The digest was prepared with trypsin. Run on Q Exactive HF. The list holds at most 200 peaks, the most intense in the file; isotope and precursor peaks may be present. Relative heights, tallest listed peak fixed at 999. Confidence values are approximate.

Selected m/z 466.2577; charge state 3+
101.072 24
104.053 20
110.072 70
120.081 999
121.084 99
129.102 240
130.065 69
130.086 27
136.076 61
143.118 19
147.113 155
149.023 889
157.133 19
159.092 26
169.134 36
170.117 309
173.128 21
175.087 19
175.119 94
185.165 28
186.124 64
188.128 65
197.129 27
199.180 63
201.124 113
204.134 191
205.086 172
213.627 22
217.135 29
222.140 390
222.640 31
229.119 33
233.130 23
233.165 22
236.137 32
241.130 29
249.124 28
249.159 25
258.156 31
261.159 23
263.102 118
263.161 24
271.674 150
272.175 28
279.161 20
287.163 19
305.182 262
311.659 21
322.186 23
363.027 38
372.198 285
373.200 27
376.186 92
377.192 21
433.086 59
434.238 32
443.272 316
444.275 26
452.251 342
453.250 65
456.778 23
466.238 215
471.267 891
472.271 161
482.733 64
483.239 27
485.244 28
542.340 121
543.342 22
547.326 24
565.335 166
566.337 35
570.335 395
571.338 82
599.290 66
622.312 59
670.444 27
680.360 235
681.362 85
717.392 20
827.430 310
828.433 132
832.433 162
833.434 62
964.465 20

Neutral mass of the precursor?
Taking the proton mass 1.00728 off the m/z and then multiplying by 3 gives 1395.751 Da.

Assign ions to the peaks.
147.11 y1, 204.13 y2, 305.18 y3, 452.25 y4, 565.34 y5, 680.36 y6, 827.43 y7, 258.16 b2, 372.20 b3, 471.27 b4, 236.14 b4^2+, 570.34 b5, 832.43 b7, 129.10 y1-H2O, 130.09 y1-NH3, 186.12 y2-H2O, 434.24 y4-H2O, 547.33 y5-H2O, 241.13 b2-NH3, 443.27 a4, 542.34 a5, 201.12 int(DI-CO), 229.12 int(DI), 233.17 int(IF-CO), 249.12 int(FT), 261.16 int(IF), 263.10 int(FD), 376.19 int(FDI), 120.08 imm(F), 121.08 imm(F) isotope, 373.20 b3 isotope, 377.19 int(FDI) isotope, 444.28 a4 isotope, 453.25 y4 isotope, 472.27 b4 isotope, 543.34 a5 isotope, 566.34 y5 isotope, 571.34 b5 isotope, 681.36 y6 isotope, 828.43 y7 isotope, 833.43 b7 isotope

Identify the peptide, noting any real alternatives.
TRNVVFDIFTGK, 99%

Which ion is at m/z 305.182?
m/z 305.182 is identified as y3, representing the last 3 residues (TGK), charge 1+.

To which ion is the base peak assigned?
Assignment for m/z 120.081: imm(F), i.e. the immonium ion of phenylalanine.

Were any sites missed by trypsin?
Missed cleavage count: 1; located after R2.

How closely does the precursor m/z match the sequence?
m/z calculated: 466.2576. Resulting error: +0.2 ppm.